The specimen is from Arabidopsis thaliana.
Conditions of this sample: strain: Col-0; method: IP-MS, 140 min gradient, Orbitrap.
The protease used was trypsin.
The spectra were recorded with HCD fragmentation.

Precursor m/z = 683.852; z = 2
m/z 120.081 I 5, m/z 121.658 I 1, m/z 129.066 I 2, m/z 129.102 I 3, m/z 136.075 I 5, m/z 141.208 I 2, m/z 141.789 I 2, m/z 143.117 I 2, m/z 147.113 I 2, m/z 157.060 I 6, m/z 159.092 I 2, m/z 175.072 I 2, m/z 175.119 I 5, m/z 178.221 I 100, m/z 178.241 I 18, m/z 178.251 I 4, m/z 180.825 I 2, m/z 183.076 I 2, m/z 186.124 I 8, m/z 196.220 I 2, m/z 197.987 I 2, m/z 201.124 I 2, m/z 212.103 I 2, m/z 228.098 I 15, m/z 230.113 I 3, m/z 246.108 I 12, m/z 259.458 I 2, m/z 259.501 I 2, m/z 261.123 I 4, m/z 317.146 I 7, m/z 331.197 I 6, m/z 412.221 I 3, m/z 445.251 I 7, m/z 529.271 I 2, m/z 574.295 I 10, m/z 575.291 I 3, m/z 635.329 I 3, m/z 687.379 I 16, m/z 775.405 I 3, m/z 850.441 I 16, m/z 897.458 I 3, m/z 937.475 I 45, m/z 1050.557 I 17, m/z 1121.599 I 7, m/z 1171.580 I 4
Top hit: SSAALSYIEAQAR
Posterior probability: 0.99
PTMs: none | Chemical formula: C58H95N17O21 | Calculated monoisotopic mass: 1365.6888 Da | Intensity explained: 49% | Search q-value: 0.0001 | Precursor neutral mass: 1365.689 Da | Order not shown by the fragments: A10-A12
Ion assignments:
| m/z | ion |
|---|---|
| 136.075 | Y immonium |
| 157.060 | b2-H2O |
| 175.072 | b2 |
| 175.119 | y1 |
| 201.124 | internal LS |
| 212.103 | internal SAA-H2O |
| 228.098 | b3-H2O |
| 230.113 | internal SAA |
| 246.108 | b3 |
| 317.146 | b4 |
| 412.221 | b5-H2O |
| 445.251 | y4 |
| 574.295 | y5 |
| 687.379 | y6 |
| 775.405 | b8-H2O |
| 850.441 | y7 |
| 937.475 | y8 |
| 1050.557 | y9 |
| 1121.599 | y10 |